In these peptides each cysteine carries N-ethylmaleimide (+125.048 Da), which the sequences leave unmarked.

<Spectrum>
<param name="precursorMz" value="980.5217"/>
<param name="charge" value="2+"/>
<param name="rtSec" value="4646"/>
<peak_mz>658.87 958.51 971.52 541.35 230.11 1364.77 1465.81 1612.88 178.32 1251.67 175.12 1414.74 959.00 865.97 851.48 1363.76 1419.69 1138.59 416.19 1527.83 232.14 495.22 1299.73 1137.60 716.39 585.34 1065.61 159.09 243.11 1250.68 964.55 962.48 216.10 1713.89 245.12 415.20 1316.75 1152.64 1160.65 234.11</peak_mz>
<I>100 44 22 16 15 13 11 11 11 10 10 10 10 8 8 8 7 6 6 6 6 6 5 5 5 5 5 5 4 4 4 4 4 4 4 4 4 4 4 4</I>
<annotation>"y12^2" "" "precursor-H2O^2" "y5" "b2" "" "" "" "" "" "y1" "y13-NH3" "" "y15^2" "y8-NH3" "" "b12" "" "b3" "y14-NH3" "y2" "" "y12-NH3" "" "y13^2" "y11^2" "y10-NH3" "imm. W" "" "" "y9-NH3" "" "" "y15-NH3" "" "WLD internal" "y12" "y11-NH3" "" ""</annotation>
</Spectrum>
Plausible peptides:
* TQWLDFSTLGNRPLVGR: 99%
Calculated mass: 1959.0326 Da
Intensity explained: 62%
Bond coverage: 8 of 16
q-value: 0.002
Observed mass: 1959.029 Da
Stretches of unproven order: T1-Q2, S7-R12, P13-V15

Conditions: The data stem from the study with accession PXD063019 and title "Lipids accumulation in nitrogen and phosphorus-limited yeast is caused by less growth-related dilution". Organisms in this study: Yarrowia lipolytica and Rhodotorula toruloides. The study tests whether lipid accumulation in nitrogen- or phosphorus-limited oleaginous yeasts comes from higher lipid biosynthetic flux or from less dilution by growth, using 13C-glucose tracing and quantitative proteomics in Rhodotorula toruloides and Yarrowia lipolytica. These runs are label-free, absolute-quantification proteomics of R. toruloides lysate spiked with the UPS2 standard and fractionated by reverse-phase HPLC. Recorded for this sample: strain: IFO0880; material: cells; method: label-free data-dependent acquisition, Orbitrap Fusion Lumos. Digestion protease: trypsin. Peptide fragmentation: HCD.